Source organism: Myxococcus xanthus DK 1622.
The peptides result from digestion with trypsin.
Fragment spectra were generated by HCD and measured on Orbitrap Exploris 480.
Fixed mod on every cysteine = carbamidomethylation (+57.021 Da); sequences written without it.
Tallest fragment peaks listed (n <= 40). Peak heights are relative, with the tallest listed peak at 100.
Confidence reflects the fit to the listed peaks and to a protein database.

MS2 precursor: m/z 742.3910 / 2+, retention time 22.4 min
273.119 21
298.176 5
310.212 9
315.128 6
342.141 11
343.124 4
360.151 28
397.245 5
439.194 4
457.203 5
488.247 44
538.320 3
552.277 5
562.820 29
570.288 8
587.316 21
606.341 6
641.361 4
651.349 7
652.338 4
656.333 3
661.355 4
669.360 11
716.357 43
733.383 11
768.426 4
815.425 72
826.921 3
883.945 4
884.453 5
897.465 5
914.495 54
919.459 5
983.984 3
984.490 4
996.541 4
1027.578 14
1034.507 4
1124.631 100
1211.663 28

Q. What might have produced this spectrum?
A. SGQSPIVVEVPRES (0.99)

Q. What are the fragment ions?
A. y4 488.247 | y5 +V 587.316 | y6 +E 716.357 | y7 +V 815.425 | y8 +V 914.495 | y9 +I 1027.578 | y10 +P 1124.631 | y10(2+) 562.820 | y11 +S 1211.663 | y11(2+) 606.341 | b3 +SGQ 273.119 | b4 +S 360.151 | b5 +P 457.203 | b6 +I 570.288 | b7 +V 669.360 | b8 +V 768.426 | b9 +E 897.465 | b10 +V 996.541 | y12-H2O(2+) 661.355 | b4-H2O 342.141 | b4-NH3 343.124 | b5-H2O 439.194 | b6-H2O 552.277 | b7-H2O 651.349 | a7 641.361 | prec-H2O(2+) 733.383 | SPI internal 298.176 | PIV internal 310.212 | SPIV internal 397.245 | PIVVE internal 538.320

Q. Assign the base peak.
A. m/z 1124.631, ion y10, the last 10 residues (PIVVEVPRES), charge 1+.